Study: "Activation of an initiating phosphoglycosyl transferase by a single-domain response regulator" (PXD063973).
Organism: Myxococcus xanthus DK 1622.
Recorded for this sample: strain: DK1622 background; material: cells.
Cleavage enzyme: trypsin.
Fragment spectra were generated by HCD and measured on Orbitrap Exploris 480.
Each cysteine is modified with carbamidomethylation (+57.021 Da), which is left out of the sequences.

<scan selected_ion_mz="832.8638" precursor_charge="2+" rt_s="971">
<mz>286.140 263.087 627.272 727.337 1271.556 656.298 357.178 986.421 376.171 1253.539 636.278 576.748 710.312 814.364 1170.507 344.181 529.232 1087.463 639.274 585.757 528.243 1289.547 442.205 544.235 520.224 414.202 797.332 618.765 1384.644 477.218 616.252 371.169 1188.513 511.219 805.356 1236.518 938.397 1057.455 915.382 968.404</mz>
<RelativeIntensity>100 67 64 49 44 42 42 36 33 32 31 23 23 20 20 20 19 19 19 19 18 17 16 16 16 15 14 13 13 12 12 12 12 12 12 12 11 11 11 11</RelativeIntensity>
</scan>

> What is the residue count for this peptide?
Length: 17 residues.

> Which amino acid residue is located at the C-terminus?
Aspartate, D.

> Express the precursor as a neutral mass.
Multiplying (m/z − 1.00728) by 2 gives a neutral mass of 1663.713 Da.

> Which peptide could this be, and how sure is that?
DVAAGNQASGDTTTLED
Match confidence: firm

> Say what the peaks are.
y2 at 263.087, y3 at 376.171, y4 at 477.218, y9 at 938.397, b3 at 286.140, b4 at 357.178, b5 at 414.202, b6 at 528.243, b7 at 656.298, b8 at 727.337, b9 at 814.364, b11 at 986.421, b12 at 1087.463, b13 at 1188.513, b14 at 1289.547, b6-NH3 at 511.219, b7-NH3 at 639.274, b8-NH3 at 710.312, b9-NH3 at 797.332, b11-H2O at 968.404, b13-H2O at 1170.507, b14-H2O at 1271.556, b15-H2O at 1384.644, int TLE at 344.181, int AGNQ at 371.169

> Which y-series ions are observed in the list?
y2, y3, y4 and y9.

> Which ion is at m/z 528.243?
At m/z 528.243 the ion is b6, which denotes the first 6 residues (DVAAGN), charge 1+.

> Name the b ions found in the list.
b3, b4, b5, b6, b7, b8, b9, b11, b12, b13 and b14.

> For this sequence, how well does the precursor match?
Theoretical m/z = 832.8659, thus error = -2.6 ppm.